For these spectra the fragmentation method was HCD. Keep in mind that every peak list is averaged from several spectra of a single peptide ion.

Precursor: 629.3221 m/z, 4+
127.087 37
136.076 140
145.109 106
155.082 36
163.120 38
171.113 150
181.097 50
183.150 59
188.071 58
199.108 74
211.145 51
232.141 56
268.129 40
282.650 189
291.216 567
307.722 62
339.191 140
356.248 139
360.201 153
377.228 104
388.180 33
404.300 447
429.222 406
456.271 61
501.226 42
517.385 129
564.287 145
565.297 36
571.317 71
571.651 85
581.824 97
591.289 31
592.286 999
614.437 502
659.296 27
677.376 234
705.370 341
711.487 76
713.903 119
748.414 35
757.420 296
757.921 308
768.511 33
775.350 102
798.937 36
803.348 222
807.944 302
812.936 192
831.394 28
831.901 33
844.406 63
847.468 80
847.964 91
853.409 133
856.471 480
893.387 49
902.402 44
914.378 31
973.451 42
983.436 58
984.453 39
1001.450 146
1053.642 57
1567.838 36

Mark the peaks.
291.216	y1
404.300	y2
517.385	y3
614.437	y4
307.722	y4^2
711.487	y5
356.248	y5^2
768.511	y6
1053.642	y9
713.903	y12^2
757.420	y13^2
807.944	y14^2
856.471	y15^2
571.317	y15^3
232.141	b1
360.201	b2
803.348	b5
1001.450	b7
902.402	b15^2
748.414	y13-18^2
798.937	y14-18^2
847.468	y15-18^2
847.964	y15-17^2
429.222	b3-98
592.286	b4-98
705.370	b5-98
983.436	b7-18
853.409	b15-98^2
893.387	b15-18^2
775.350	a5
973.451	a7
127.087	internal GP-28
155.082	internal GP
171.113	internal PT-28
181.097	internal PT-18
183.150	internal IP-28
199.108	internal PT
211.145	internal IP
501.226	internal C(+57.02)RPS
659.296	internal PTSGC(+57.02)R
136.076	immonium Y
145.109	cleaved tag
571.651	y15^3 isotope
757.921	y13^2 isotope
984.453	b7-18 isotope

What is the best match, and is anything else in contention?
(+144.10)-SQS(+79.97)YIPTSGC(+57.02)RPSTGPPLIK(+144.10)
Confidence in the match: 0.99

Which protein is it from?
Pleckstrin homology domain-containing family A member 2 (Plekha2, Q9ERS5), residues 182 to 201.

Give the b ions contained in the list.
b1, b2, b5, b7 and b15.

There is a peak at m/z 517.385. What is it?
m/z 517.385: y3, the last 3 residues (LIK), charge 1+.